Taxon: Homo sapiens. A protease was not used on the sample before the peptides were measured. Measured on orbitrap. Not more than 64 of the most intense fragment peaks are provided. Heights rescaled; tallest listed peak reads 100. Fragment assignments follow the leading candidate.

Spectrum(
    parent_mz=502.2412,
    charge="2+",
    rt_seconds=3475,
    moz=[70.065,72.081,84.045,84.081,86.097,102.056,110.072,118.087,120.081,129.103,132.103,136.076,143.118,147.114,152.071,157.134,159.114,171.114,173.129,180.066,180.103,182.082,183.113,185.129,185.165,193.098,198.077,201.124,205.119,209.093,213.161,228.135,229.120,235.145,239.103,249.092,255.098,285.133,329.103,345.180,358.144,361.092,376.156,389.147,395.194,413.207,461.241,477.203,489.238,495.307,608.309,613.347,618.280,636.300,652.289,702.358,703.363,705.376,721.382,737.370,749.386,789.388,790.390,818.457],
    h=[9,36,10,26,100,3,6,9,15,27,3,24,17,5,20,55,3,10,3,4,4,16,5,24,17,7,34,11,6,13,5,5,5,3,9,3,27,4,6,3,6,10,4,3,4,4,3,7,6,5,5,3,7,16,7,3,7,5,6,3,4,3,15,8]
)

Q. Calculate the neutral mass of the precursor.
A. The expression (m/z − 1.00728) × 2 evaluates to 1002.468 Da.

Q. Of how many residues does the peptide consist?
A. The peptide is 9 residues long.

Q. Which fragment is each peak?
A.
* 86.097 = L/I immonium
* 136.076 = Y immonium
* 182.082 = y1
* 239.103 = y2
* 228.135 = b2

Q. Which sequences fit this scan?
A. {"INSSSYLGY": 0.98}

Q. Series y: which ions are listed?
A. y1 and y2.

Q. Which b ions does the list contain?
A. b2.

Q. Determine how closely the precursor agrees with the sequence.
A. The calculated m/z comes out at 502.2402, for an error of +2.0 ppm.

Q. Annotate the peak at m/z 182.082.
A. For m/z 182.082, the assignment is y1: the last residue (Y), charge 1+.